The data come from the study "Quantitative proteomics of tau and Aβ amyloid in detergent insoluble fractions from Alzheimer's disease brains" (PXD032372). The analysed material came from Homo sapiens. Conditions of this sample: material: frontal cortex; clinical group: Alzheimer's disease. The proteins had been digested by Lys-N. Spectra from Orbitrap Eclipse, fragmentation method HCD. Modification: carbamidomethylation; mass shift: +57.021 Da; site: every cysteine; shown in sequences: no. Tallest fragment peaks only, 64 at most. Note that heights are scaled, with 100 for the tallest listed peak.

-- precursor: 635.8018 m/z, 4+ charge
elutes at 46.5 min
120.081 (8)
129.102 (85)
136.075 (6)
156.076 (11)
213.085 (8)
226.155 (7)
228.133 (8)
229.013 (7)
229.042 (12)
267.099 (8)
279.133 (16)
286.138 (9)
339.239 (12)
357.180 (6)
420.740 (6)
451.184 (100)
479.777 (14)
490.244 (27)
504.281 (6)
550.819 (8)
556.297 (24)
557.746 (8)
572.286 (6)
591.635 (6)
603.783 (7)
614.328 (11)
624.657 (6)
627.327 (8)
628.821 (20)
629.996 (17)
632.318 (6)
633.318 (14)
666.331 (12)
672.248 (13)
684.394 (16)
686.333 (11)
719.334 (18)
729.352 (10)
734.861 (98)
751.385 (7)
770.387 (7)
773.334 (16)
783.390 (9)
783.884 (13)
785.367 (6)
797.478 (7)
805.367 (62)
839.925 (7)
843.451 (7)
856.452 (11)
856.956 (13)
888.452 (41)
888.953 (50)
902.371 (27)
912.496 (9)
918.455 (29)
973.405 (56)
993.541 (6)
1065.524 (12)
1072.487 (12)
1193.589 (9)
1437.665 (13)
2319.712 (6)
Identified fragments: y1 +H (156.076), y4 +PRF (556.297), y5 +K (684.394), y6 +I (797.478), y7 +D (912.496), y10++ +SEQ (628.821), y11++ +D (686.333), y12++ +P (734.861), y12+++ (490.244), b7 (773.334), b8 +E (902.371), b9 +A (973.405), b10 +V (1072.487), internal PDSEQD (672.248), immonium F (120.081)
Match: KGDVEEDEAVPDSEQDIKPRFH
Confidence: near certain
Alternatives: -
Modified residues: none
Formula: C108H166N30O41
Monoisotopic mass: 2539.1827 Da
Cleavages seen: 11 of 21
Source protein: Transportin-2 (TNPO2, O14787)
Species: Homo sapiens
Precursor neutral mass: 2539.178 Da
Likely interfering peptide: KPIKPM(ox)QFLGDEETVR, charge 3, m/z 635.34; its peaks: b2 (226.155), b3 (339.239), y5 (633.318), y7 (805.367), y8 (918.455), y9 (1065.524), y12 (1437.665)